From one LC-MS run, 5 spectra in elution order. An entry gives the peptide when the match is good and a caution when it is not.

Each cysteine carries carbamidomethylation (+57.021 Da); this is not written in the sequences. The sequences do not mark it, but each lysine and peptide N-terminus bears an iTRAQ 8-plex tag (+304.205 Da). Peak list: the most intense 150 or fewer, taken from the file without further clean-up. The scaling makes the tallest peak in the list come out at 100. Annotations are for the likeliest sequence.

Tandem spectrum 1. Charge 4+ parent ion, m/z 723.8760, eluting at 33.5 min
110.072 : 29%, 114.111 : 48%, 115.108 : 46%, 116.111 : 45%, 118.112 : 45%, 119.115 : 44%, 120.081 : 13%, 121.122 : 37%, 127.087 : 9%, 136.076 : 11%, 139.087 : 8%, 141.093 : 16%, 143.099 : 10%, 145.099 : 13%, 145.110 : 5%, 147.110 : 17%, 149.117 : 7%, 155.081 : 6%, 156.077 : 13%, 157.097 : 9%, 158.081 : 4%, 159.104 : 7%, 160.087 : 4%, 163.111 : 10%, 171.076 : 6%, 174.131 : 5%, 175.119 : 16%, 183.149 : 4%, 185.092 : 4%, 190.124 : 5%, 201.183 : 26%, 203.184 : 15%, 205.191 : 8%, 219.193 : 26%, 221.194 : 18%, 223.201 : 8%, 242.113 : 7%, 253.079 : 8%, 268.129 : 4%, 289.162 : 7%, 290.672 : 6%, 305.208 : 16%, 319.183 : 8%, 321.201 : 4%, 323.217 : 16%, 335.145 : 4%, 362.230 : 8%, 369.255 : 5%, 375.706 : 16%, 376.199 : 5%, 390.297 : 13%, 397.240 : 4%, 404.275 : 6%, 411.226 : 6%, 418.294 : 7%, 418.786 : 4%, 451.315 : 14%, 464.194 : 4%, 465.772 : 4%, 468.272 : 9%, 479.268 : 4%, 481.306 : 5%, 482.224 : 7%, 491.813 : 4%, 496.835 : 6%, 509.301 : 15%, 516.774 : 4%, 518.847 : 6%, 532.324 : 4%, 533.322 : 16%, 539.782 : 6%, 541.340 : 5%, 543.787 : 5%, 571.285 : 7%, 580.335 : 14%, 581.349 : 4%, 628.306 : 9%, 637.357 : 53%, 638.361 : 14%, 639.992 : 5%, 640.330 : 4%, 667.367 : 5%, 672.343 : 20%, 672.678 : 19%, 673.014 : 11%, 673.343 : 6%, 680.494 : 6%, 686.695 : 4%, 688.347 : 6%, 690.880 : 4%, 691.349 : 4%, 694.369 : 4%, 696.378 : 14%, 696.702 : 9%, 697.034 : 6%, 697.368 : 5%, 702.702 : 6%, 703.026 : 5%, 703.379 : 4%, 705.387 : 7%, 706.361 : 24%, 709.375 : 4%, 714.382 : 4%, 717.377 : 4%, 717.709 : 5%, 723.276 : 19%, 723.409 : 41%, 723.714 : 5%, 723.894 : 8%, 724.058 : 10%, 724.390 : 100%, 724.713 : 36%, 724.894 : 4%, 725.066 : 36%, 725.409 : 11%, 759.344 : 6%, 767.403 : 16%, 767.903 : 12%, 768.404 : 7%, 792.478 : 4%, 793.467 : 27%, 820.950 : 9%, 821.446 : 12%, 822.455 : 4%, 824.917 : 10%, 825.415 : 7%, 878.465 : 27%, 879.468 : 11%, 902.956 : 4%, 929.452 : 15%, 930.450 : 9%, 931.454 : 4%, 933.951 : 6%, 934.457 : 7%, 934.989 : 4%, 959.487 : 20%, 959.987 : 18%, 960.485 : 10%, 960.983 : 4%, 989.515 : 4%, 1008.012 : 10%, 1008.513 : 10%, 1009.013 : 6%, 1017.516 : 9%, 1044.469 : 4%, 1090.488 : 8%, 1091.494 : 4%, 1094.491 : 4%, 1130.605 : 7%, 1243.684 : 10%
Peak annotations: 175.119 is y1 +R | 571.285 is y5 | 628.306 is y6 +G | 759.344 is y7 +M | 929.452 is y9 +GI | 1044.469 is y10 +D | 767.403 is y12^2+ +GK | 824.917 is y13^2+ +D | 902.956 is y15^2+ +GV | 959.487 is y16^2+ +P[+15.9949] | 639.992 is y16^3+ | 1008.012 is y17^2+ +P | 672.343 is y17^3+ | 691.349 is y18^3+ +G | 362.230 is b1 +G | 509.301 is b2 +F | 580.335 is b3 +A | 637.357 is b4 +G | 821.446 is b6 +P[+15.9949]A | 878.465 is b7 +G | 481.306 is a2 | 242.113 is internal-AGP[+15.9949] | 268.129 is internal-GPP[+15.9949] | 482.224 is internal-PP[+15.9949]GVD | 114.111 is reporter | 115.108 is reporter | 116.111 is reporter | 118.112 is reporter | 119.115 is reporter | 121.122 is reporter | 638.361 is b4 isotope | 640.330 is y16^3+ isotope | 672.678 is y17^3+ isotope | 673.014 is y17^3+ 2nd isotope | 673.343 is y17^3+ 3rd isotope | 767.903 is y12^2+ isotope | 768.404 is y12^2+ 2nd isotope | 822.455 is b6 isotope | 825.415 is y13^2+ isotope | 879.468 is b7 isotope | 930.450 is y9 isotope | 931.454 is y9 2nd isotope | 959.987 is y16^2+ isotope | 960.485 is y16^2+ 2nd isotope | 960.983 is y16^2+ 3rd isotope | 1008.513 is y17^2+ isotope | 1009.013 is y17^2+ 2nd isotope
Proposed peptide: GFAGP[+15.9949]AGPP[+15.9949]GVDGKDGIMGPP[+15.9949]GER
Certainty: medium
Other contenders: GFAGP[+15.9949]AGPP[+15.9949]GVDGKDGIMGP[+15.9949]PGER, very low
Positional isomers that this scan does not fully resolve.

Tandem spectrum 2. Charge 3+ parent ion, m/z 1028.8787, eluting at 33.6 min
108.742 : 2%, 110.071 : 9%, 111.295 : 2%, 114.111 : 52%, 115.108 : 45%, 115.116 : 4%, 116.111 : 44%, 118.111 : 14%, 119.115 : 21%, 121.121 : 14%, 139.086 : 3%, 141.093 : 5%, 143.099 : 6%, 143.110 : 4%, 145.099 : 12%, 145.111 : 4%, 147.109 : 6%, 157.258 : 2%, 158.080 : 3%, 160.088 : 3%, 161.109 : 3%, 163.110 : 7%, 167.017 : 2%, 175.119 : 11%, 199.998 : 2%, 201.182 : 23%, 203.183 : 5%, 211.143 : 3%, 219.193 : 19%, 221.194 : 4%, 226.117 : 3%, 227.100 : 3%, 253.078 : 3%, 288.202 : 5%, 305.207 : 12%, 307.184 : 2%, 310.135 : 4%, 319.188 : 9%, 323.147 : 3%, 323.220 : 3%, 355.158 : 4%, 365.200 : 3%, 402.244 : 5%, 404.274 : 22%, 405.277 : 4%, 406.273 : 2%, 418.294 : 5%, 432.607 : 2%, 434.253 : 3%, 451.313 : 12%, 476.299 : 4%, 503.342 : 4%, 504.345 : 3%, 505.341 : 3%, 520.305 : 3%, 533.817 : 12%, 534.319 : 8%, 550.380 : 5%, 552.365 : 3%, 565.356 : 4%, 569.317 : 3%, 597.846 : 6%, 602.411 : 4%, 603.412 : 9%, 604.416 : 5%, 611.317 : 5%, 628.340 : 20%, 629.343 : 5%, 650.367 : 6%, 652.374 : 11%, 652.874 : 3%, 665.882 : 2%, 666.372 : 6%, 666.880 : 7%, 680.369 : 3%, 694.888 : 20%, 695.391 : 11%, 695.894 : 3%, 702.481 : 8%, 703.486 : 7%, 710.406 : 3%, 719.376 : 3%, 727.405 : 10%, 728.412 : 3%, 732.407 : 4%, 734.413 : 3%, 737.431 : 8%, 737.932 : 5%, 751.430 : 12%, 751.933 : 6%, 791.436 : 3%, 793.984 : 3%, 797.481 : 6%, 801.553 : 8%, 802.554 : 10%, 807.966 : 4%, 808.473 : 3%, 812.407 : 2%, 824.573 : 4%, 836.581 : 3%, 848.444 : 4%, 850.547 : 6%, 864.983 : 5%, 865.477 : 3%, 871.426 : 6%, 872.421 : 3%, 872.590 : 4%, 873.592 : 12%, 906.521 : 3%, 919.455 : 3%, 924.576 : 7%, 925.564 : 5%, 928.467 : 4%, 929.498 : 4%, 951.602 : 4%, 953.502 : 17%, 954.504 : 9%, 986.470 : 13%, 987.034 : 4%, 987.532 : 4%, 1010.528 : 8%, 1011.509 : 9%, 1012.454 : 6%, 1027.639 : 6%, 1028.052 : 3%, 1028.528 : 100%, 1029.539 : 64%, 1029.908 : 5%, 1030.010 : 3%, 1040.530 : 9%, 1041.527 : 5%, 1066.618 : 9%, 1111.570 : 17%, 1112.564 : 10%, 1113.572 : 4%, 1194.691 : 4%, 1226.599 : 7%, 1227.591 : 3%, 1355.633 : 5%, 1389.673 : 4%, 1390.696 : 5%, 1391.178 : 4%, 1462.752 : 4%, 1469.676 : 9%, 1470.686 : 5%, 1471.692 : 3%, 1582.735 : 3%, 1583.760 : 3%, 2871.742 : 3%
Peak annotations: 175.119 is y1 +R | 402.244 is y3 +QV | 628.340 is y5 +PE | 727.405 is y6 +V | 953.502 is y8 +PE | 1040.530 is y9 +S | 1111.570 is y10 +A | 1226.599 is y11 +D | 1355.633 is y12 +E | 1469.676 is y13 +N | 1582.735 is y14 +L | 848.444 is y15^2+ +L | 404.274 is b1 +V | 836.581 is b2 +K | 951.602 is b3 +D | 476.299 is b3^2+ | 1066.618 is b4 +D | 533.817 is b4^2+ | 1194.691 is b5 +Q | 597.846 is b5^2+ | 666.372 is b6^2+ +H | 694.888 is b7^2+ +G | 751.430 is b8^2+ +L | 807.966 is b9^2+ +L | 864.983 is b10^2+ +N | 929.498 is b11^2+ +E | 987.034 is b12^2+ +D | 611.317 is y5-NH3 | 355.158 is internal-PEQ | 110.071 is imm H | 114.111 is reporter | 115.108 is reporter | 115.116 is reporter | 116.111 is reporter | 118.111 is reporter | 119.115 is reporter | 121.121 is reporter | 405.277 is b1 isotope | 534.319 is b4^2+ isotope | 629.343 is y5 isotope | 666.880 is b6^2+ isotope | 695.391 is b7^2+ isotope | 695.894 is b7^2+ 2nd isotope | 728.412 is y6 isotope | 751.933 is b8^2+ isotope | 808.473 is b9^2+ isotope | 865.477 is b10^2+ isotope | 954.504 is y8 isotope | 987.532 is b12^2+ isotope | 1041.527 is y9 isotope | 1112.564 is y10 isotope | 1113.572 is y10 2nd isotope | 1227.591 is y11 isotope | 1470.686 is y13 isotope | 1471.692 is y13 2nd isotope
Proposed peptide: VKDDQHGLLNEDASPEVPEQVR at M+1
Certainty: high

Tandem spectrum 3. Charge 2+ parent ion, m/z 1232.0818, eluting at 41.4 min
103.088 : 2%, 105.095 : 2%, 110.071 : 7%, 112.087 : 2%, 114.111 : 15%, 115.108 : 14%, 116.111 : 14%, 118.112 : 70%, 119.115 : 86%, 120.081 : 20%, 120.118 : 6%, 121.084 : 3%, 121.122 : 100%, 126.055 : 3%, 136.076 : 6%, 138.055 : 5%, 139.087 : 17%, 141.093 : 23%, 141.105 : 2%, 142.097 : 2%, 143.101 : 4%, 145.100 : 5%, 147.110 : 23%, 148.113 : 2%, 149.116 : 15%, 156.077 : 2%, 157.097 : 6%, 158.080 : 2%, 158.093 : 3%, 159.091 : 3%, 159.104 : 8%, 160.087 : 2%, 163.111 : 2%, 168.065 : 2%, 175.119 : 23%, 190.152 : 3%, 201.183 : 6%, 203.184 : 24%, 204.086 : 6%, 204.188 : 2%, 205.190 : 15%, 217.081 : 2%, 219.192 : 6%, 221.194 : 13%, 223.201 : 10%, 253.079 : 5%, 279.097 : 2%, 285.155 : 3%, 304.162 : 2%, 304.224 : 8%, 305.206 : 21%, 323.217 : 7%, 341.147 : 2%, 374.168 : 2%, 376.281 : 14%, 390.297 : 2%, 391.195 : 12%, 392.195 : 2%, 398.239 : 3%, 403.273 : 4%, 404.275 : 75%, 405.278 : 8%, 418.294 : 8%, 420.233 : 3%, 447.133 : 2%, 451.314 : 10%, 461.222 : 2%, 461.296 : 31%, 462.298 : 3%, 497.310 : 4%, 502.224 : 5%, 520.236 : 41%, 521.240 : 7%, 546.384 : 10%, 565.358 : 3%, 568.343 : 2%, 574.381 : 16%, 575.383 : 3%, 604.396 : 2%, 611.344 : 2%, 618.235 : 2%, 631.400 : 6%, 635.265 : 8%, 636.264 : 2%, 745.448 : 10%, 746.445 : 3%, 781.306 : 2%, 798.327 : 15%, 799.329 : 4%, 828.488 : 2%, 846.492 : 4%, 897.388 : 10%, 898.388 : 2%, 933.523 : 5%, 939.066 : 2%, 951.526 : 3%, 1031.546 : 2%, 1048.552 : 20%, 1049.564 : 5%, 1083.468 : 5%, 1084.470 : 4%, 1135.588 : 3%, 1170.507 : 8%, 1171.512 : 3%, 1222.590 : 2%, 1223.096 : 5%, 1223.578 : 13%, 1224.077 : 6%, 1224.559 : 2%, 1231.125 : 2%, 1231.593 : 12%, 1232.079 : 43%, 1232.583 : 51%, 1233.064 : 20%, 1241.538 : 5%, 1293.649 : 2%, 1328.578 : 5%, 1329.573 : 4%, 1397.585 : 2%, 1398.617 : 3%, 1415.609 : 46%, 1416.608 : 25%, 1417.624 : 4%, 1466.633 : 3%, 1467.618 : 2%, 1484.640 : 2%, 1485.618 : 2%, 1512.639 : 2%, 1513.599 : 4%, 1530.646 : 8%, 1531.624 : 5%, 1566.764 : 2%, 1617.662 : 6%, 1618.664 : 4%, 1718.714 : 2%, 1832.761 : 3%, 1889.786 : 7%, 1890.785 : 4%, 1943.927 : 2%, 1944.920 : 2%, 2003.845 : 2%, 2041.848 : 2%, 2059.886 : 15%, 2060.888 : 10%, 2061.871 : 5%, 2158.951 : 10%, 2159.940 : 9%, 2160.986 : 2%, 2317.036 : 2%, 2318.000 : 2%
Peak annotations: 175.119 is y1 +R | 304.162 is y2 +E | 391.195 is y3 +S | 520.236 is y4 +E | 635.265 is y5 +D | 798.327 is y6 +Y | 897.388 is y7 +V | 1083.468 is y8 +W | 1170.507 is y9 +S | 1241.538 is y10 +A | 1328.578 is y11 +S | 1415.609 is y12 +S | 1530.646 is y13 +N[+0.9840] | 1617.662 is y14 +S | 1718.714 is y15 +T | 1832.761 is y16 +N | 1889.786 is y17 +G | 2059.886 is y19 +GL | 404.275 is b1 +V | 461.296 is b2 +G | 574.381 is b3 +L | 631.400 is b4 +G | 745.448 is b5 +N | 846.492 is b6 +T | 933.523 is b7 +S | 1048.552 is b8 +N[+0.9840] | 1135.588 is b9 +S | 1293.649 is b11 +SA | 1566.764 is b13 +SW | 1943.927 is b16 +VYD | 158.093 is y1-NH3 | 374.168 is y3-NH3 | 502.224 is y4-H2O | 618.235 is y5-NH3 | 781.306 is y6-NH3 | 1397.585 is y12-H2O | 1512.639 is y13-H2O | 1513.599 is y13-NH3 | 2041.848 is y19-H2O | 828.488 is b6-H2O | 1031.546 is b8-NH3 | 376.281 is a1 | 546.384 is a3 | 1223.096 is parent-H2O^2+ | 1223.578 is parent-NH3^2+ | 1232.079 is parent^2+ | 217.081 is internal-ES | 279.097 is internal-YD | 285.155 is internal-LGN | 112.087 is imm R-NH3 | 136.076 is imm Y | 159.091 is imm W | 114.111 is reporter | 115.108 is reporter | 116.111 is reporter | 118.112 is reporter | 119.115 is reporter | 120.118 is reporter | 121.122 is reporter | 392.195 is y3 isotope | 405.278 is b1 isotope | 462.298 is b2 isotope | 521.240 is y4 isotope | 575.383 is b3 isotope | 636.264 is y5 isotope | 746.445 is b5 isotope | 799.329 is y6 isotope | 898.388 is y7 isotope | 1049.564 is b8 isotope | 1084.470 is y8 isotope | 1171.512 is y9 isotope | 1224.077 is parent-NH3^2+ isotope | 1232.583 is parent^2+ isotope | 1329.573 is y11 isotope | 1416.608 is y12 isotope | 1618.664 is y14 isotope | 1890.785 is y17 isotope | 1944.920 is b16 isotope | 2060.888 is y19 isotope
Proposed peptide: VGLGNTSN[+0.9840]SSASWVYDESER
Certainty: high

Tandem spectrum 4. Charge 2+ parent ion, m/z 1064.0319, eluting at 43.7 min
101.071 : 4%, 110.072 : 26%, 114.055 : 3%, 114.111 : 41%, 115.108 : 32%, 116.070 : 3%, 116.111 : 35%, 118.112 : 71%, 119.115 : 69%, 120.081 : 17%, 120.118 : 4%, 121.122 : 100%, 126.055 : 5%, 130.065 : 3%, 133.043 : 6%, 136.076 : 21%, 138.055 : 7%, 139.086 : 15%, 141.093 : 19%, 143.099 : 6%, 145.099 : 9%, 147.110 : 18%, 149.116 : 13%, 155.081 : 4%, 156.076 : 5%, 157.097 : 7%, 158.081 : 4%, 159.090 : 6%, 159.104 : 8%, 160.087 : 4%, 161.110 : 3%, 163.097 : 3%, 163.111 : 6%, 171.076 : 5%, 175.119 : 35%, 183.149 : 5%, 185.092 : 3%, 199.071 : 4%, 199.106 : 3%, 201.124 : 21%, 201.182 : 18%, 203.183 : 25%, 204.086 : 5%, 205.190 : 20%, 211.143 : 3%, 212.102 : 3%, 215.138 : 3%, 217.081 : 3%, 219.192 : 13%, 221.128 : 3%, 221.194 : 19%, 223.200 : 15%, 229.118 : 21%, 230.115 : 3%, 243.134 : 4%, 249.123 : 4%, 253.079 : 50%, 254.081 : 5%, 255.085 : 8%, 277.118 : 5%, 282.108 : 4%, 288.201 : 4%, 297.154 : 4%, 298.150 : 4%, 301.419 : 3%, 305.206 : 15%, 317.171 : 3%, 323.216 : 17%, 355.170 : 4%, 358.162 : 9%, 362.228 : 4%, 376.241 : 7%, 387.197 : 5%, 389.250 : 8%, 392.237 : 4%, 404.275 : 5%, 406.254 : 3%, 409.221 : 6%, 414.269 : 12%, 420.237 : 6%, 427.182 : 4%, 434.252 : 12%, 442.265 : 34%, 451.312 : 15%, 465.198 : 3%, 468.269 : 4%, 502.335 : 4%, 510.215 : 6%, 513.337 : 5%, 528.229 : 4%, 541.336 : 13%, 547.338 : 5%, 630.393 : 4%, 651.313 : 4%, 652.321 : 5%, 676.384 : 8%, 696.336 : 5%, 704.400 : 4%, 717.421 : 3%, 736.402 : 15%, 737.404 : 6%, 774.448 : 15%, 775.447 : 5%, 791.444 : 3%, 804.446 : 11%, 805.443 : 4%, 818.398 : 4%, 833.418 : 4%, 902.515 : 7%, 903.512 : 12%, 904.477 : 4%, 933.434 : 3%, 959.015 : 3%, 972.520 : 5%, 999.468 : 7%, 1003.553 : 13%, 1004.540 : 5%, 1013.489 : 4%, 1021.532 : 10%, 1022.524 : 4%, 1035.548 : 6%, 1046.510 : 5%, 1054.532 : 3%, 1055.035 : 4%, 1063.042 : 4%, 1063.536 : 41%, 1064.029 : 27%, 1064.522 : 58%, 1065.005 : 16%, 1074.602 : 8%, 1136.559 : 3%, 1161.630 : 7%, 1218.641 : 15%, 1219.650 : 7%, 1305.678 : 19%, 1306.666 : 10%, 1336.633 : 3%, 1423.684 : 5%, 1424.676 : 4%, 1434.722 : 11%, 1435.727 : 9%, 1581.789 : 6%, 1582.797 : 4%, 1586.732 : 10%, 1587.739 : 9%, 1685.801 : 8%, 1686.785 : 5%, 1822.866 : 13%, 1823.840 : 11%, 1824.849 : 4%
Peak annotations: 175.119 is y1 +R | 409.221 is y3 +YA | 736.402 is y6 +VVE | 1021.532 is y9 +VAD | 1136.559 is y10 +D | 1336.633 is y12 +AE | 1423.684 is y13 +S | 1586.732 is y14 +Y | 1685.801 is y15 +V | 442.265 is b1 +H | 541.336 is b2 +V | 704.400 is b3 +Y | 791.444 is b4 +S | 696.336 is b10^2+ | 833.418 is y7-H2O | 414.269 is a1 | 513.337 is a2 | 1064.029 is parent^2+ | 110.072 is imm H | 136.076 is imm Y | 114.111 is reporter | 115.108 is reporter | 116.111 is reporter | 118.112 is reporter | 119.115 is reporter | 120.118 is reporter | 121.122 is reporter | 737.404 is y6 isotope | 1064.522 is parent^2+ isotope | 1424.676 is y13 isotope | 1587.739 is y14 isotope
Proposed peptide: HVYSAEDVADVVEYAR
Certainty: medium

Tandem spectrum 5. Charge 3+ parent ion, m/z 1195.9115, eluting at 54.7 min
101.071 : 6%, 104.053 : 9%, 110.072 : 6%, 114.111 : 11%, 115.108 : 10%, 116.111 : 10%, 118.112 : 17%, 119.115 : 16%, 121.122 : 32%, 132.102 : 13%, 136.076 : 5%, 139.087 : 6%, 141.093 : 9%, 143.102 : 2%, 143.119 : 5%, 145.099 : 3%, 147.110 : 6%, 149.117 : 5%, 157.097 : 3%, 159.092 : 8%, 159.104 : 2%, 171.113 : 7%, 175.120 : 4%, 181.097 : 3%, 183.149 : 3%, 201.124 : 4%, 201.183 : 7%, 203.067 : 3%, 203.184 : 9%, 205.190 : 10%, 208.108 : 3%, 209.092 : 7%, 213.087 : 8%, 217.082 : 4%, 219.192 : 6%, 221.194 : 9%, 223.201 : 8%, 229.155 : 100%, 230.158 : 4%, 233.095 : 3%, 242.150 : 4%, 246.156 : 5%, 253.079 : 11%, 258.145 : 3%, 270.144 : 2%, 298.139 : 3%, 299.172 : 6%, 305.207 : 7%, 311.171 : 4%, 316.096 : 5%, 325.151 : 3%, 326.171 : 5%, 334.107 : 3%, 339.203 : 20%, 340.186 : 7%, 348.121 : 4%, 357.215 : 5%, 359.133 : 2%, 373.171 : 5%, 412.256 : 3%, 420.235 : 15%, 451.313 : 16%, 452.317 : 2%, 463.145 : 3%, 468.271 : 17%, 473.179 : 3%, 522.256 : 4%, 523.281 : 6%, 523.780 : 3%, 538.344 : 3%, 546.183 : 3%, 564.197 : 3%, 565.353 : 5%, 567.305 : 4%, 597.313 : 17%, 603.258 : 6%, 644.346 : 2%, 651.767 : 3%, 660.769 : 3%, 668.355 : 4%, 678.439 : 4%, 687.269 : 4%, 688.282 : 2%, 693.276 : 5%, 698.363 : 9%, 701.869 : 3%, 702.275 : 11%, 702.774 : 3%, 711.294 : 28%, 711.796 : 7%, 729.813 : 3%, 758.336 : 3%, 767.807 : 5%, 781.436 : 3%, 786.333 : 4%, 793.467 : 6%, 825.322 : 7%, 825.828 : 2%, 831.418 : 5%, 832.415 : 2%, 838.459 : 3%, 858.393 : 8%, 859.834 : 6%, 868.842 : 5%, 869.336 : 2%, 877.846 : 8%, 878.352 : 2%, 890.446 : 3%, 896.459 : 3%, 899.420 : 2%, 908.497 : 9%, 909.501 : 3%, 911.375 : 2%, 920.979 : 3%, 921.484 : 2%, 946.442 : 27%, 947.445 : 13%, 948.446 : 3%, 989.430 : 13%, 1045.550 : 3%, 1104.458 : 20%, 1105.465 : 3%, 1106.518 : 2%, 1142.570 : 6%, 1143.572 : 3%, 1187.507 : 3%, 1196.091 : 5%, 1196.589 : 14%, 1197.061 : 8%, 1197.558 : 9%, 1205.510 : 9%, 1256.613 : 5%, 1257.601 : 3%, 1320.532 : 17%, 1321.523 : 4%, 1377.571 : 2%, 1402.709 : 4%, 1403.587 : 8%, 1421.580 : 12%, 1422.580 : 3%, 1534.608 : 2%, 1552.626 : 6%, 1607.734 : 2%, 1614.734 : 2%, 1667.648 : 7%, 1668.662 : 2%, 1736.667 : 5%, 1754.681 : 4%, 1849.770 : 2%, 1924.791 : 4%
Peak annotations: 451.313 is y1 +K | 678.439 is y3 +NI | 793.467 is y4 +D | 908.497 is y5 +N[+0.9840] | 1045.550 is y6 +H | 523.281 is y6^2+ | 644.346 is y8^2+ +EL | 1402.709 is y9 +N[+0.9840] | 701.869 is y9^2+ | 920.979 is y13^2+ | 420.235 is b1 +D | 567.305 is b2 +F | 668.355 is b3 +T | 831.418 is b4 +Y | 946.442 is b5 +D | 1142.570 is b7 +PV | 1256.613 is b8 +N | 1614.734 is b11 +WGD | 104.053 is imm M | 110.072 is imm H | 136.076 is imm Y | 159.092 is imm W | 114.111 is reporter | 115.108 is reporter | 116.111 is reporter | 118.112 is reporter | 119.115 is reporter | 121.122 is reporter | 452.317 is y1 isotope | 523.780 is y6^2+ isotope | 832.415 is b4 isotope | 909.501 is y5 isotope | 921.484 is y13^2+ isotope | 947.445 is b5 isotope | 948.446 is b5 2nd isotope | 1143.572 is b7 isotope
Proposed peptide: DFTYDPVNWGDMPDLIN[+0.9840]ELHN[+0.9840]DNIK
Certainty: fairly high

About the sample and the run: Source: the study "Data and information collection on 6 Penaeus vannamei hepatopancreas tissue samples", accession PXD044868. Sample organism: Penaeus vannamei. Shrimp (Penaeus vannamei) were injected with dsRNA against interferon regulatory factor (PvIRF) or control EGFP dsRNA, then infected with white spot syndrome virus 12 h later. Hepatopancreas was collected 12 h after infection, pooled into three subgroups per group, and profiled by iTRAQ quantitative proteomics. Experimental condition: material: hepatopancreas; treatment: white spot syndrome virus infection; time: 12 h post infection. The protease here was trypsin. Measured on Q Exactive HF.